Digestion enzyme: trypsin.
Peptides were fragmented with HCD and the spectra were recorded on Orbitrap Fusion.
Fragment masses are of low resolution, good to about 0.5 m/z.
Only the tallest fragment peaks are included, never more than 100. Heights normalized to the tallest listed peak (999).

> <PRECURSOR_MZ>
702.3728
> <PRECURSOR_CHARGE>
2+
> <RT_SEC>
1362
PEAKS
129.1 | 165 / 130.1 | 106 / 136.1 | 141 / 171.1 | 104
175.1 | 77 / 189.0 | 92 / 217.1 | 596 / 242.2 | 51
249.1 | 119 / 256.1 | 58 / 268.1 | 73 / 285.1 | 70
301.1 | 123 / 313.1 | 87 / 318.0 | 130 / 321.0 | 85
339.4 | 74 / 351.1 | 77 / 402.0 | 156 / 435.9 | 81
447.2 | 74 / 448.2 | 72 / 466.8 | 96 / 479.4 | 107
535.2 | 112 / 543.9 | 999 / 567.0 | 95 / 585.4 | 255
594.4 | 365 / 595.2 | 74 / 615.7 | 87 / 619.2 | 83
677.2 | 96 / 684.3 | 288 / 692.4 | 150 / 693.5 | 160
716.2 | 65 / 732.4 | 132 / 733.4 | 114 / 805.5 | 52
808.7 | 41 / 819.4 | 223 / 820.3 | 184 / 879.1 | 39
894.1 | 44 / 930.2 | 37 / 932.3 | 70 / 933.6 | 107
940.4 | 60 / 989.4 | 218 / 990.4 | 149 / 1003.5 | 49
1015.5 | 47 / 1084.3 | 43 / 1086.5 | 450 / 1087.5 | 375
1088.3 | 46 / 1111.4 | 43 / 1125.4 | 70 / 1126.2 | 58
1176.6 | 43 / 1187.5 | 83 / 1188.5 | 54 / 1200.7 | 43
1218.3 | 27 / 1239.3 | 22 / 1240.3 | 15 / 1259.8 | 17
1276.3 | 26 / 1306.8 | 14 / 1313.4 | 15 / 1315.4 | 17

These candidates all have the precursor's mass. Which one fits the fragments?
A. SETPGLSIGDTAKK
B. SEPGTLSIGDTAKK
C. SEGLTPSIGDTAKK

Best fit: A

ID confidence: 99%
What each peak is: 543.9: y11++, 217.1: b2, 1086.5: y11, 1087.5: y11 13C, 594.4: y12++, 819.4: y8, 989.4: y10, 129.1: y1-H2O, 693.5: parent-H2O++, 990.4: y10 13C, 732.4: y7, 318.0: b3, 466.8: y9++, 189.0: a2, 1187.5: y12, 619.2: y6, 447.2: y4, 940.4: b10-NH3, 1188.5: y12 13C, 1111.4: b12-H2O